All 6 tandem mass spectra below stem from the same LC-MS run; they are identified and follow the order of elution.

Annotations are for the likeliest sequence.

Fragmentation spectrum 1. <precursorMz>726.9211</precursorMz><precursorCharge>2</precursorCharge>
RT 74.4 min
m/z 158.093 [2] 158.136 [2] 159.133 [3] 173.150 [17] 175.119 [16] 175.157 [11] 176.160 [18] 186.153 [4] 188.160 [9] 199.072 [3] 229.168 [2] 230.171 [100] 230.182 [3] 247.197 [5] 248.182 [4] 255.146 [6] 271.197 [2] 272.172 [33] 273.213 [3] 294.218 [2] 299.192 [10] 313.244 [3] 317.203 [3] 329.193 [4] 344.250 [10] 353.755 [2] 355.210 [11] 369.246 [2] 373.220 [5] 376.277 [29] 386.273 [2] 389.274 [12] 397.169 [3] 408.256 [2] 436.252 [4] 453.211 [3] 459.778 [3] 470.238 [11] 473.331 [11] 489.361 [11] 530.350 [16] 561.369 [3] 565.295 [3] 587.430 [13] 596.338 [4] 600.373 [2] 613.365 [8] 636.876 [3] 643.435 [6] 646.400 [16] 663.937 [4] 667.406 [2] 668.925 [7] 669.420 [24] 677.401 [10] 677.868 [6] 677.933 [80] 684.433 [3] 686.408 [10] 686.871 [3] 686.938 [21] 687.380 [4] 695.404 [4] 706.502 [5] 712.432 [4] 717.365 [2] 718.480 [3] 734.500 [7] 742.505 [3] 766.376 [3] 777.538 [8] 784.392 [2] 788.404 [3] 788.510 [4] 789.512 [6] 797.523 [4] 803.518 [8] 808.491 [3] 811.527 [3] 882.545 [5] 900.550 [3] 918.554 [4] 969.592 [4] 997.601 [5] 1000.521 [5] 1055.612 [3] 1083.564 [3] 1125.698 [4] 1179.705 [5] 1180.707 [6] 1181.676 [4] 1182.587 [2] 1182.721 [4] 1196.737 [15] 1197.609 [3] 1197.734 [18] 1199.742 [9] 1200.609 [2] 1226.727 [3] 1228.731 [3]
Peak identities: 230.171 [tag ion], 376.277 [y1], 386.273 [b1], 473.331 [y2], 530.350 [y3], 613.365 [b4-H3PO4], 643.435 [y4], 677.933 [prec-H3PO4(2+)], 712.432 [b5-H3PO4], 742.505 [y5], 811.527 [y6-H3PO4], 882.545 [b7-H3PO4], 969.592 [y8-H3PO4]
Possible sequences:
1. (tmt)-RSAS(ph)VLGPK(tmt)	85%
2. (tmt)-RS(ph)ASVLGPK(tmt)	15%
Localization is not certain.
Mods: a TMT 6/10/11-plex tag on the N-terminus, phosphorylation on S4 and a TMT 6/10/11-plex tag on K9 | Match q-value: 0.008

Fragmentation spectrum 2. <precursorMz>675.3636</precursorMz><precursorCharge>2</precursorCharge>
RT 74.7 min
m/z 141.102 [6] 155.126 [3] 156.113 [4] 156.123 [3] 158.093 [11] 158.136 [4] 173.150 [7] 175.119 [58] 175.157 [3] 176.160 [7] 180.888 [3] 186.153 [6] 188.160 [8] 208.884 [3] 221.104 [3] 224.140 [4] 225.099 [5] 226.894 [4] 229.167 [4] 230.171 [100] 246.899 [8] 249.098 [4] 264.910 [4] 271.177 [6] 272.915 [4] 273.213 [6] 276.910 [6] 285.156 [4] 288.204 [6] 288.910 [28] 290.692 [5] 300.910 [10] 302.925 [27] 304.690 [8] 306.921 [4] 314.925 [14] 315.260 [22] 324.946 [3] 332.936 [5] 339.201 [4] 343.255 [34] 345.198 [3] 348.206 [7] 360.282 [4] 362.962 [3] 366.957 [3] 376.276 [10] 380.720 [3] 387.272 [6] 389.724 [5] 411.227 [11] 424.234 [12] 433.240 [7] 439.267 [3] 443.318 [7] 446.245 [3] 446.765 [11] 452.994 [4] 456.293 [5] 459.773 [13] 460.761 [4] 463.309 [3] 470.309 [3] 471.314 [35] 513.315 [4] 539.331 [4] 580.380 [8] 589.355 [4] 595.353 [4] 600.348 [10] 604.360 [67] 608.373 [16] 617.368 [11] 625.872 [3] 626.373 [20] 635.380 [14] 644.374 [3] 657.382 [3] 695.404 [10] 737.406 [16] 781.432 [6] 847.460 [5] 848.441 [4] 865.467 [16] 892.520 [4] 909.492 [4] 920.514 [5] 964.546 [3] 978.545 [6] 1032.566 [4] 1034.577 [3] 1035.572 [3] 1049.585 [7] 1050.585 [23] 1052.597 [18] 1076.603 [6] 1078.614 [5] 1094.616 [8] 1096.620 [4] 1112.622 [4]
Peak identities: 158.093 [y1-NH3], 175.119 [y1], 230.171 [tag ion], 271.177 [y2-NH3], 288.204 [y2], 315.260 [a1], 339.201 [b4-H2O(2+)], 343.255 [b1], 348.206 [b4(2+)], 387.272 [y3], 389.724 [b5-H2O(2+)], 433.240 [b6-H3PO4(2+)], 443.318 [a2], 456.293 [y4-H3PO4], 471.314 [b2], 580.380 [a3], 608.373 [b3], 626.373 [prec-H3PO4(2+)], 644.374 [y6-H3PO4], 695.404 [b4], 781.432 [y7-H3PO4], 865.467 [b6-H3PO4], 909.492 [y8-H3PO4], 964.546 [b7-H3PO4]
Possible sequences:
1. (tmt)-LQHSTS(ph)VLR	85%
2. (tmt)-LQHST(ph)SVLR	10%
Localization is not certain.
Mods: a TMT 6/10/11-plex tag on the N-terminus and phosphorylation on S6

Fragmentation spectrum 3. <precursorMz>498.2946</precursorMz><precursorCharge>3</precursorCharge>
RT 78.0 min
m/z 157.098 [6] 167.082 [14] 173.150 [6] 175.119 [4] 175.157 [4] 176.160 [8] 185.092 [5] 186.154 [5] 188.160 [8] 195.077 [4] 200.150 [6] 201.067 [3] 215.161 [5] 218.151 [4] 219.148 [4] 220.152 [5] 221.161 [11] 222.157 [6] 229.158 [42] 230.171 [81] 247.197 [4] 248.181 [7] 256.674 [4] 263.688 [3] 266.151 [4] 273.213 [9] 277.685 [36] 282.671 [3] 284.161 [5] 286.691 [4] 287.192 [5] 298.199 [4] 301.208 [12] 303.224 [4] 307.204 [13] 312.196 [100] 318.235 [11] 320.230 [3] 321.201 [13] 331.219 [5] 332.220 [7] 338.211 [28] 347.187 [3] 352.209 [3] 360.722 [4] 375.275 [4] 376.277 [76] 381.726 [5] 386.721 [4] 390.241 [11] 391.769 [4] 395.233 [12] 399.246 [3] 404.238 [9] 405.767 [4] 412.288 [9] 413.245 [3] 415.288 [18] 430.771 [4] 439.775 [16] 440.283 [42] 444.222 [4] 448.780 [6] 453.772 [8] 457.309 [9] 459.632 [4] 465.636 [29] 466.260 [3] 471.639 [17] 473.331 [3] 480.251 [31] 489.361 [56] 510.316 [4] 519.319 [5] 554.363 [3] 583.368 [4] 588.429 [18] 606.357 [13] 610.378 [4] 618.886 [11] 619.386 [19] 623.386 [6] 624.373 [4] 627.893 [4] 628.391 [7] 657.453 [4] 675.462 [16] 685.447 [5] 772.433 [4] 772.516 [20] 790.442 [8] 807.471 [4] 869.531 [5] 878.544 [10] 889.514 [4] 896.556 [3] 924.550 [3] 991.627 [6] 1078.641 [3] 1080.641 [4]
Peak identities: 157.098 [internal-PS-CO], 167.082 [internal-PS-H2O], 185.092 [internal-PS], 220.152 [b2-H2O(2+)], 229.158 [b2(2+)], 230.171 [tag ion], 266.151 [internal-PSV-H2O], 273.213 [a1], 277.685 [b3(2+)], 284.161 [internal-PSV], 301.208 [b1], 312.196 [b4-H3PO4(2+)], 360.722 [b5-H3PO4(2+)], 376.277 [y1], 404.238 [b6-H3PO4(2+)], 440.283 [b2-NH3], 444.222 [b6-H2O(2+)], 453.772 [b7-H3PO4(2+)], 457.309 [b2], 465.636 [prec-H3PO4(3+)], 489.361 [y2], 510.316 [b8-H3PO4(2+)], 554.363 [b3], 588.429 [y3], 623.386 [b4-H3PO4], 657.453 [y4-H2O], 675.462 [y4], 772.516 [y5], 807.471 [b6-H3PO4]
Possible sequences:
1. (tmt)-ARPS(ph)PSVIK(tmt)	99%
Mods: a TMT 6/10/11-plex tag on the N-terminus, phosphorylation on S4 and a TMT 6/10/11-plex tag on K9 | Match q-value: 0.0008

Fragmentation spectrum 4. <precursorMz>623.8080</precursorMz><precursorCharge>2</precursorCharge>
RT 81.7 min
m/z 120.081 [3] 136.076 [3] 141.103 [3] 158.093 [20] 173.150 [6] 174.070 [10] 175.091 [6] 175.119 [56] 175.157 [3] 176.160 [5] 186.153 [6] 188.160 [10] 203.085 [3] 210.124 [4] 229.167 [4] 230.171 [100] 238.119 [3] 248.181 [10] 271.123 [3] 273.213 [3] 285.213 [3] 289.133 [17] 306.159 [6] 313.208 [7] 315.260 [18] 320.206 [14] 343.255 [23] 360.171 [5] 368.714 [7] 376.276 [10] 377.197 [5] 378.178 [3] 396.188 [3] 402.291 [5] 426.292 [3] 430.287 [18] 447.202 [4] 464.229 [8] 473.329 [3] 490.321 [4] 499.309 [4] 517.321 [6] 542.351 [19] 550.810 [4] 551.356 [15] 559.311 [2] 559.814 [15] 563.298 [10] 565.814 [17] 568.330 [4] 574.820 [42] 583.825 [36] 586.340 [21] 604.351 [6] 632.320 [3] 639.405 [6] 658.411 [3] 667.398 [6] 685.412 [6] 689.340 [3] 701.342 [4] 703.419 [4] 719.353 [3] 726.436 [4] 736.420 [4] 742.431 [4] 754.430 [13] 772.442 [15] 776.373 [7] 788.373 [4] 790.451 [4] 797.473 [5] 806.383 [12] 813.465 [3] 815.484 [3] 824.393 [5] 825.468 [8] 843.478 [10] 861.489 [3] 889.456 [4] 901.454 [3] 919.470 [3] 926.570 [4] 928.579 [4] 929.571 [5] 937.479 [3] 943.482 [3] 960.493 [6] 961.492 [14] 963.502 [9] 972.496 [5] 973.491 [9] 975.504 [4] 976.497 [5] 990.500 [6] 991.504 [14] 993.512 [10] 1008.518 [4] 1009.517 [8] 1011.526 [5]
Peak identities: 158.093 [y1-NH3], 175.119 [y1], 230.171 [tag ion], 289.133 [y2-NH3], 306.159 [y2], 315.260 [a1], 343.255 [b1], 360.171 [y3-NH3], 377.197 [y3], 402.291 [a2], 430.287 [b2], 447.202 [y4-NH3], 464.229 [y4], 499.309 [b3-H2O], 517.321 [b3], 563.298 [y5], 574.820 [prec-H3PO4(2+)], 586.340 [b4-H3PO4], 632.320 [y6-H3PO4], 685.412 [b5-H3PO4], 719.353 [y7-H3PO4], 772.442 [b6-H3PO4], 806.383 [y8-H3PO4], 843.478 [b7-H3PO4]
Possible sequences:
1. (tmt)-LSSS(ph)VSAMR	90%
Mods: a TMT 6/10/11-plex tag on the N-terminus and phosphorylation on S4 | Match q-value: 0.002

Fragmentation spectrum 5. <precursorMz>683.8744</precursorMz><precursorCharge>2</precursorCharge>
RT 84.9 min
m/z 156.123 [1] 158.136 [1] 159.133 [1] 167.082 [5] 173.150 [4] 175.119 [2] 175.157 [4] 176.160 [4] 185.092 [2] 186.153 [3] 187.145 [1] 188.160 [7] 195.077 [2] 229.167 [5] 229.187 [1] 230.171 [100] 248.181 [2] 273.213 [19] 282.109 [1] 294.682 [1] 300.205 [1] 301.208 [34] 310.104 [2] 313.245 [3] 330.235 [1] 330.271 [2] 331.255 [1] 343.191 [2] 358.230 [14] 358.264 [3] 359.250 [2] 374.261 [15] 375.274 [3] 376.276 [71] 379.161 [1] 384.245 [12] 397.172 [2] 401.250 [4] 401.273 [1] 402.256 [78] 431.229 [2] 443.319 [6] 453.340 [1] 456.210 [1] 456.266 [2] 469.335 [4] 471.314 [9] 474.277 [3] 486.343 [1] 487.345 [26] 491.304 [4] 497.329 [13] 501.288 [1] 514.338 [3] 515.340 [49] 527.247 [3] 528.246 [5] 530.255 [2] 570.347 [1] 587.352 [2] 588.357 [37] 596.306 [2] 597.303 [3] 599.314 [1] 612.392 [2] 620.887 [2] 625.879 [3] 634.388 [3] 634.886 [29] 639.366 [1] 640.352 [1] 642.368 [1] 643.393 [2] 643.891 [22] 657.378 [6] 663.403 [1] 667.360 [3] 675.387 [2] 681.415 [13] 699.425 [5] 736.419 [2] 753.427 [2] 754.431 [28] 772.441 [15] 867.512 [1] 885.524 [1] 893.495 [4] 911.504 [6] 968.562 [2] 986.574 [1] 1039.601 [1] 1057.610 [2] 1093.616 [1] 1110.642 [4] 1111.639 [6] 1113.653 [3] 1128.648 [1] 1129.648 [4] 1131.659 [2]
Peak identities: 230.171 [tag ion], 273.213 [a1], 301.208 [b1], 358.264 [y1-H2O], 359.250 [y1-NH3], 374.261 [a2], 376.276 [y1], 384.245 [b2-H2O], 402.256 [b2], 474.277 [y2-NH3], 487.345 [a3], 491.304 [y2], 497.329 [b3-H2O], 515.340 [b3], 570.347 [y3-H2O], 588.357 [y3], 612.392 [b4], 634.886 [prec-H3PO4(2+)], 657.378 [y4-H3PO4], 681.415 [b5-H3PO4], 754.431 [y5-H3PO4], 867.512 [y6-H3PO4], 893.495 [b7-H3PO4], 968.562 [y7-H3PO4]
Possible sequences:
1. (tmt)-ATLPS(ph)PDK(tmt)	99%
Mods: a TMT 6/10/11-plex tag on the N-terminus, phosphorylation on S5 and a TMT 6/10/11-plex tag on K8

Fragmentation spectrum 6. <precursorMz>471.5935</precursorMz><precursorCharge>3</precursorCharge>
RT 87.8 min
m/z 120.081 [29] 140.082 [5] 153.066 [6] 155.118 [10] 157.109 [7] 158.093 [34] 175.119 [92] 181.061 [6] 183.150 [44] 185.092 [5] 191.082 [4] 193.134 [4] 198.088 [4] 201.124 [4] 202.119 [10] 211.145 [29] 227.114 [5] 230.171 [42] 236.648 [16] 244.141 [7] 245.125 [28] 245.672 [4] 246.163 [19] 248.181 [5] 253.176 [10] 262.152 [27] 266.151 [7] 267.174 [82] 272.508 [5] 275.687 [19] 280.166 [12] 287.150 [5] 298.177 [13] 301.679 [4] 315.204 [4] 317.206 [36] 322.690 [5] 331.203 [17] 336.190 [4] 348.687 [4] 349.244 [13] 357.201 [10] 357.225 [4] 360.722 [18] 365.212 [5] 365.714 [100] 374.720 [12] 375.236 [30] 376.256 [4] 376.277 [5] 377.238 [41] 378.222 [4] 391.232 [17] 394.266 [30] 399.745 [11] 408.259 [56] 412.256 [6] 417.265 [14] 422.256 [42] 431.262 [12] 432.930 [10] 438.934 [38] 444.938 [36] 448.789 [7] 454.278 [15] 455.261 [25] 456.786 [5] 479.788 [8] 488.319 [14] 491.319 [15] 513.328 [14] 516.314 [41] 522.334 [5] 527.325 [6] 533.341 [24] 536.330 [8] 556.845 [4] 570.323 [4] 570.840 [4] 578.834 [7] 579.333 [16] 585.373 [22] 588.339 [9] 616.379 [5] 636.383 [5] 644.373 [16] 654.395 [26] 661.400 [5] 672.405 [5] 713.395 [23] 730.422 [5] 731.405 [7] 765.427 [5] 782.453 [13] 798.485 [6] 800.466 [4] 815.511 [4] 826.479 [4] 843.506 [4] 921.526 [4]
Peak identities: 120.081 [F immonium], 157.109 [y1-H2O], 158.093 [y1-NH3], 175.119 [y1], 183.150 [internal-LP-CO], 201.124 [internal-LS], 211.145 [internal-LP], 230.171 [tag ion], 236.648 [y4(2+)], 244.141 [y2-H2O], 245.125 [y2-NH3], 262.152 [y2], 267.174 [b2(2+)], 280.166 [internal-PLS-H2O], 298.177 [internal-PLS], 322.690 [b3-NH3(2+)], 331.203 [b3(2+)], 349.244 [a1], 357.225 [y3-H2O], 365.714 [b4-H3PO4(2+)], 375.236 [y3], 377.238 [b1], 422.256 [b5-H3PO4(2+)], 438.934 [prec-H3PO4(3+)], 454.278 [y4-H2O], 455.261 [y4-NH3], 516.314 [b2-NH3], 527.325 [b7-H3PO4(2+)], 533.341 [b2], 570.840 [b8-H3PO4(2+)], 585.373 [y5], 644.373 [b3-NH3], 654.395 [y6-H3PO4], 661.400 [b3], 730.422 [b4-H3PO4], 782.453 [y7-H3PO4], 843.506 [b5-H3PO4]
Possible sequences:
1. (tmt)-FRQS(ph)LPLSR	99%
Mods: a TMT 6/10/11-plex tag on the N-terminus and phosphorylation on S4

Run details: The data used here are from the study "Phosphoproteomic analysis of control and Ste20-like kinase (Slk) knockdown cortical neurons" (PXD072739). Origin (species): Mus musculus. The study asks which phosphorylation sites in mouse cortical neurons depend on the kinase SLK. Cultured neurons were transduced with control or shRNA against Slk lentivirus (5 replicates each), TMT10plex-labelled, combined, phospho-enriched and fractionated, so each run holds all conditions mixed. Neurons lysed in SDS buffer with phosphatase inhibitors, lyophilized, trypsin digested, TMT10plex labelled, pooled, phosphopeptide enriched, fractionated by hydrophilic ion chromatography, analysed by nano LC-MS/MS on a Q Exactive. Sample conditions: material: cultured cortical neurons; time: 14-15 days in vitro; medium: Basal Medium Eagle with B-27, FBS, glucose, L-glutamine; extract: phosphopeptide enrichment; mixed conditions: control vector (channels 126-128C) and Slk knockdown shRNA (channels 129N-131). Protease for the digest: trypsin. The instrument in this experiment was Q Exactive; ions were fragmented by HCD.